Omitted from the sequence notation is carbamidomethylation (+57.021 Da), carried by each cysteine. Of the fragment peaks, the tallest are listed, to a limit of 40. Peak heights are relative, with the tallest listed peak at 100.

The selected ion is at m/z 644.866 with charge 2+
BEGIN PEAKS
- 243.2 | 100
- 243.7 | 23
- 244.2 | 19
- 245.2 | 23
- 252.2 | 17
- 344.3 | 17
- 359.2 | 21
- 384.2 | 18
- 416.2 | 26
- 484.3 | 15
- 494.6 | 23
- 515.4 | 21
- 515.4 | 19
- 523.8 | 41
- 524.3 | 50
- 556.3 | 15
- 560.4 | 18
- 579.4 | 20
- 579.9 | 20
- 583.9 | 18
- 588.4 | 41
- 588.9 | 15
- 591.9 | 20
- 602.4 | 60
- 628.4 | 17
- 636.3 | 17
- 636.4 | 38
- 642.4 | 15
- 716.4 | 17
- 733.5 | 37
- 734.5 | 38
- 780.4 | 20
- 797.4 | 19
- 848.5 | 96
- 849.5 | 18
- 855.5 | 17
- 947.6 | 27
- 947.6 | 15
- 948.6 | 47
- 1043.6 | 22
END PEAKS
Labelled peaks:
515.4 y4
602.4 y5 +S
733.5 y6 +M
848.5 y7 +D
947.6 y8 +V
523.8 y9++ +V
588.4 y10++ +E
243.2 b2 +LE
556.3 b5 +VVD
716.4 y6-NH3
855.5 b8-H2O
849.5 y7 iso1
Candidate peptides: {"LEVVDMSVLKR": "99%"}
Modified residues: none | Chemical formula: C56H101N15O17S | Calculated mass: 1287.7221 Da | Backbone bonds with an ion: 7 of 10 | Source protein: Uncharacterized peptidase YFR006W (YFR006W, P43590) | Location: 473-483 | Protein's organism: Saccharomyces cerevisiae

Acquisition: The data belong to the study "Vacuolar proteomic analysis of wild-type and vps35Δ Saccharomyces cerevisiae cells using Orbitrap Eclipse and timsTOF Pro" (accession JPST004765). Sample source (organism): Saccharomyces cerevisiae. Experimental condition: strain: BY4741; material: isolated vacuoles; genotype: vps35 deletion; time: stationary phase. The proteins had been digested by trypsin. Expect fragment mass errors of up to 0.5 m/z.